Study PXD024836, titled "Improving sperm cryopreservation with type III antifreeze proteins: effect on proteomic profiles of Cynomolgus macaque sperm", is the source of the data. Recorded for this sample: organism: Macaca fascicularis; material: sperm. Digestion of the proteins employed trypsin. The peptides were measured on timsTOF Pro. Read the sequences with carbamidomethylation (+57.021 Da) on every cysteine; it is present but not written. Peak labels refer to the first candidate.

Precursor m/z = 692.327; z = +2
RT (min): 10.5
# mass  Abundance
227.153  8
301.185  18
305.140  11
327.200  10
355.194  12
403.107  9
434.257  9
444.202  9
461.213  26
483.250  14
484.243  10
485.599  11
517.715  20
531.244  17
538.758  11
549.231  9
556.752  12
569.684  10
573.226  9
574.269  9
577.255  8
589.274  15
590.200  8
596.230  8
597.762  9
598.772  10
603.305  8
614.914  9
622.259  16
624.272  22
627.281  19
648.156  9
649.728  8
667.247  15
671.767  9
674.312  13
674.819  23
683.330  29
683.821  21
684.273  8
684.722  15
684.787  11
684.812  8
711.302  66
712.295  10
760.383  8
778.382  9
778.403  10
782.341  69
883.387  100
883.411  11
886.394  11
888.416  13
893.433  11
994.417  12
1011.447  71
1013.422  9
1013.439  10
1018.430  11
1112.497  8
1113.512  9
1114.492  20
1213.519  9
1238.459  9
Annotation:
301.19 → y(3) +GPK
461.21 → y(4) +C
624.27 → y(5) +Y
711.30 → y(6) +S
782.34 → y(7) +A
883.39 → y(8) +T
1011.45 → y(9) +Q
1112.50 → y(10) +T
556.75 → y(10)²⁺
760.38 → b(8)
994.42 → y(9)-NH3
627.28 → y(12)-NH3²⁺
355.19 → b(4)-H2O
483.25 → b(5)-H2O
484.24 → b(5)-NH3
683.33 → precursor-H2O²⁺
683.82 → precursor-NH3²⁺
Candidates, best first:
1) LGTTQTASYCGPK	99%
Formula: C58H94N16O21S; Calculated mass: 1382.6500 Da; Share of listed intensity explained: 50%; Backbone bonds with an ion: 8 of 12; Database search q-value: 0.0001; Precursor neutral mass: 1382.639 Da; Specificity: one end was not made by the enzyme